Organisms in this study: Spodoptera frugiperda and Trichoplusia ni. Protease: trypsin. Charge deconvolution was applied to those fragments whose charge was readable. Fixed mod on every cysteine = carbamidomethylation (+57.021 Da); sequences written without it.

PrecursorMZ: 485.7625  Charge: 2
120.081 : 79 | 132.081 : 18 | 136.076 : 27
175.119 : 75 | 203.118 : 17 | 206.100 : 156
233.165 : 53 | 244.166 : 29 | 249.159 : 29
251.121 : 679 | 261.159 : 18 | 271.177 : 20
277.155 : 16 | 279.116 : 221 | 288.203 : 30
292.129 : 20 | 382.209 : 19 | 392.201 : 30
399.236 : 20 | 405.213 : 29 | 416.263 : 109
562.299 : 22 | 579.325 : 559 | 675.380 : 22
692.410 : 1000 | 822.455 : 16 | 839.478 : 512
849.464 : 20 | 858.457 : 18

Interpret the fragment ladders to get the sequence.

For the precursor at m/z 485.7625 in charge state 2+, the neutral mass is 969.510 Da.

y ladder, read from the C-terminal end, beginning with water plus a proton (19.018):
y1 175.119: +156.101 = R
y2 288.203: +113.084 = L/I
y3 416.263: +128.060 = Q
y4 579.325: +163.062 = Y
y5 692.410: +113.085 = L/I
y6 839.478: +147.068 = F
Step from the last y ion to MH+: 131.04 = M

Start at 1.007 (a proton) and follow the b series from the N-terminus:
b2 279.116: +278.109 = a gap that fits D + Y, or F + M (order open)
b3 392.201: +113.085 = L/I

MFLYQLR matches; calculated mass 969.511 Da. Telling L from I takes more than these masses.

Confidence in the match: 99%
Ions assigned: {"120.081": "immonium F", "136.076": "immonium Y", "175.119": "y1", "233.165": "int. FL-CO", "249.159": "int. LY-CO", "251.121": "a2", "261.159": "int. FL", "271.177": "y2-NH3", "277.155": "int. LY", "279.116": "b2", "288.203": "y2", "292.129": "int. YQ", "392.201": "b3", "399.236": "y3-NH3", "405.213": "int. LYQ", "416.263": "y3", "562.299": "y4-NH3", "579.325": "y4", "675.380": "y5-NH3", "692.410": "y5", "822.455": "y6-NH3", "839.478": "y6"}